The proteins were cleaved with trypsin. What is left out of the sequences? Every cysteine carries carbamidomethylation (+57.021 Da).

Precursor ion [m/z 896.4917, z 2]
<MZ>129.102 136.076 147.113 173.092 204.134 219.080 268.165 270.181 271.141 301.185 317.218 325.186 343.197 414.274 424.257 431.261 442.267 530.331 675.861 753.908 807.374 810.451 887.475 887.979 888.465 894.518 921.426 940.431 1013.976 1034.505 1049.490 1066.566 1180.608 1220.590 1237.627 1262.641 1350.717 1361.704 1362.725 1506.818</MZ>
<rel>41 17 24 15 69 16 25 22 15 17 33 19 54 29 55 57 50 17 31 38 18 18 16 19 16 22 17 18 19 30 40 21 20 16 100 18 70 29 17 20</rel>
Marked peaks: 147.113 [y1]; 204.134 [y2]; 317.218 [y3]; 431.261 [y4]; 530.331 [y5]; 894.518 [y8]; 1066.566 [y10]; 1180.608 [y11]; 1237.627 [y12]; 1350.717 [y13]; 675.861 [y13 2+]; 1506.818 [y15]; 753.908 [y15 2+]; 810.451 [y16 2+]; 173.092 [b2]; 343.197 [b4]; 442.267 [b5]; 1262.641 [b13]; 129.102 [y1-H2O]; 268.165 [b3-H2O]; 325.186 [b4-H2O]; 424.257 [b5-H2O]; 414.274 [a5]; 887.979 [precursor-NH3 2+]; 270.181 [int IGV]
Peptide candidates:
#1 ATIGVIGNGDHNLVNIGK (confidence 0.99)
Mods: none; Elemental formula: C77H130N24O25; Bonds covered: 13 of 17; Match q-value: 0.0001; Measured neutral mass: 1790.969 Da; Order not shown by the fragments: A1-T2, G9-D10, H11-L13